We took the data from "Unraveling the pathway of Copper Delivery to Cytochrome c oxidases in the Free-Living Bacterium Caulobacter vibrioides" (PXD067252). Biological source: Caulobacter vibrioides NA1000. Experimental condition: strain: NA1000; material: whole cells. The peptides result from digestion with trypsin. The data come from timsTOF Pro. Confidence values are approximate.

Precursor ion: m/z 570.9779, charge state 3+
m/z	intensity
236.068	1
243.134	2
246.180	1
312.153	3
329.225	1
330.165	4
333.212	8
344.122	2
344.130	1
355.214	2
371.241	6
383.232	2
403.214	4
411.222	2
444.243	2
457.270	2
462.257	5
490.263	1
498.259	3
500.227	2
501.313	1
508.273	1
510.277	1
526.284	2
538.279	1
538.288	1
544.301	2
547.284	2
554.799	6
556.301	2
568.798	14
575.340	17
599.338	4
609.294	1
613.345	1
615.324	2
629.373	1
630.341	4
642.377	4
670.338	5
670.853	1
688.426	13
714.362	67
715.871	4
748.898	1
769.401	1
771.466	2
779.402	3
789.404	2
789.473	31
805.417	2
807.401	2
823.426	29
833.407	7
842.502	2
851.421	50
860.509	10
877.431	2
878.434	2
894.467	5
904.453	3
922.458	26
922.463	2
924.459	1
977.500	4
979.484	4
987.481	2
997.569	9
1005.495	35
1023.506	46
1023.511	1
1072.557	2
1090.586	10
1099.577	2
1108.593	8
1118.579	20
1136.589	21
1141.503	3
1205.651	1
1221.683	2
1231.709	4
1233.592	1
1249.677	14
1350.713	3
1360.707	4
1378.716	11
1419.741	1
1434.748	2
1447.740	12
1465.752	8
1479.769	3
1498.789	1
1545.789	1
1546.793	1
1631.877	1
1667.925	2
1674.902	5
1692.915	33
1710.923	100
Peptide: TIRPMDHATILESVK
Confidence in the match: 99%
Lower-ranked matches: none found
PTMs: none
Formula: C74H127N21O23S
Theoretical neutral mass: 1709.9134 Da
Matched intensity: 79%
Bond coverage: 11 of 14
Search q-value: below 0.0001
Taxon: Caulobacter vibrioides
Neutral mass: 1709.912 Da
Fragment ions:
243.134 internal LE
246.180 y2
330.165 internal LES
333.212 y3
344.130 internal PMD
371.241 b3
444.243 y4-H2O
462.257 y4
500.227 internal RPMD
568.798 b10^2
575.340 y5
599.338 b5
670.853 y12^2
688.426 y6
714.362 b6
748.898 y13^2
771.466 y7-H2O
789.473 y7
823.426 a7
833.407 b7-H2O
842.502 y8-H2O
851.421 b7
860.509 y8
894.467 a8
904.453 b8-H2O
922.458 b8
997.569 y9
1005.495 b9-H2O
1023.506 b9
1108.593 a10
1118.579 b10-H2O
1136.589 b10
1221.683 a11
1249.677 b11
1350.713 a12
1360.707 b12-H2O
1378.716 b12
1447.740 b13-H2O
1465.752 b13
1479.769 y13-NH3
1710.923 prec